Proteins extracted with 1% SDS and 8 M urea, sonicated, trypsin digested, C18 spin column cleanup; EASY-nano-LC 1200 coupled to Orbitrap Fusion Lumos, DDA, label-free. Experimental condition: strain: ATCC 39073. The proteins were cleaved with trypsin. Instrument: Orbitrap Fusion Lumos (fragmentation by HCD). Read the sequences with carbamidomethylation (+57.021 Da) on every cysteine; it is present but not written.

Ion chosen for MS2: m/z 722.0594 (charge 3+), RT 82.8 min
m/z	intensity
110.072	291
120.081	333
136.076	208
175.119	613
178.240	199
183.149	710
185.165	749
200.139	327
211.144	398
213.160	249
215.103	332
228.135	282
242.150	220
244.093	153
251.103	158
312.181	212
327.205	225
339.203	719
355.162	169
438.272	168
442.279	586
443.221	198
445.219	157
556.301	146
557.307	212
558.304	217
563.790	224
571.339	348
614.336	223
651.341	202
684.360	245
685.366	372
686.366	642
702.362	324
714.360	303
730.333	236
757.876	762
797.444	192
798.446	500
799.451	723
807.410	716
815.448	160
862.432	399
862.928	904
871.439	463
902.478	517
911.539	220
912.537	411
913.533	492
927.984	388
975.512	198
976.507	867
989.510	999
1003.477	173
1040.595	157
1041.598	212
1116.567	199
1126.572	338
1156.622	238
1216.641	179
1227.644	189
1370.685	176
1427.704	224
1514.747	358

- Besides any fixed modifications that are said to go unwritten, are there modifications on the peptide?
  No.

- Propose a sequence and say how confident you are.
  VIPLQVSGPFHSSLMEPVAR (prob. 99%)

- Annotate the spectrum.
  immonium H (110.072), immonium F (120.081), y1 (175.119), IP-28 internal (183.149), a2 (185.165), QV-28 internal (200.139), IP internal (211.144), b2 (213.160), QV internal (228.135), LQ internal (242.150), PLQ internal (339.203), PLQV internal (438.272), y4 (442.279), y10^2 (563.790), y18^3 (651.341), y6 (702.362), y13^2 (714.360), y14^2 (757.876), y15^2 (807.410), y7 (815.448), y16-18^2 (862.432), y16-17^2 (862.928), y16^2 (871.439), y8 (902.478), y17^2 (927.984), y18^2 (976.507), y9 (989.510), y10 (1126.572), y12 (1370.685), y13 (1427.704), y14 (1514.747)